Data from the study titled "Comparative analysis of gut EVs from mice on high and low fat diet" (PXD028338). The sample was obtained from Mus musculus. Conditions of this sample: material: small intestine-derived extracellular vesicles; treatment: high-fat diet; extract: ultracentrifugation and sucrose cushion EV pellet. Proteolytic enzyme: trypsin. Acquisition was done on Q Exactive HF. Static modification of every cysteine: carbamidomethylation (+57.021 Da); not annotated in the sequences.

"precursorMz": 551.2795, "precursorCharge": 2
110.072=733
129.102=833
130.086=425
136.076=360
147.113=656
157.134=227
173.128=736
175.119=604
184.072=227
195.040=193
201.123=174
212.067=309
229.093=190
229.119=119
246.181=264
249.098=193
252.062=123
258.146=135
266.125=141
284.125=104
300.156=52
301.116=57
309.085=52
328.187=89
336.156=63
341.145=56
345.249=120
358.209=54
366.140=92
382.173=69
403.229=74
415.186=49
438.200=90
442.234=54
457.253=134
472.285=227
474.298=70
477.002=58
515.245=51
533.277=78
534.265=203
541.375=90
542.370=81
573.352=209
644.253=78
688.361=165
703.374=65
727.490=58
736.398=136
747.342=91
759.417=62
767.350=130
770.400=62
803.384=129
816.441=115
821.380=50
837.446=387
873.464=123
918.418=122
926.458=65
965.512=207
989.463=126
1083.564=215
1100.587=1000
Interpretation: NNGGGEVEVVK (near certain)
PTMs: none
Molecular formula: C45H76N14O18
Error: -1.6 ppm
Share of listed intensity explained: 29%
Backbone bonds with an ion: 8 of 10
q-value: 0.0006
Protein match: N-myc-interactor (Nmi, O35309)
Taxon: Mus musculus
Residues the ladder does not order: G5-E6
Annotation: 129.10 is y1-H2O, 130.09 is y1-NH3, 147.11 is y1, 212.07 is b2-NH3, 229.09 is b2, 246.18 is y2, 301.12 is int GGGE, 328.19 is int VEV, 345.25 is y3, 474.30 is y4, 573.35 is y5, 759.42 is y7, 816.44 is y8, 873.46 is y9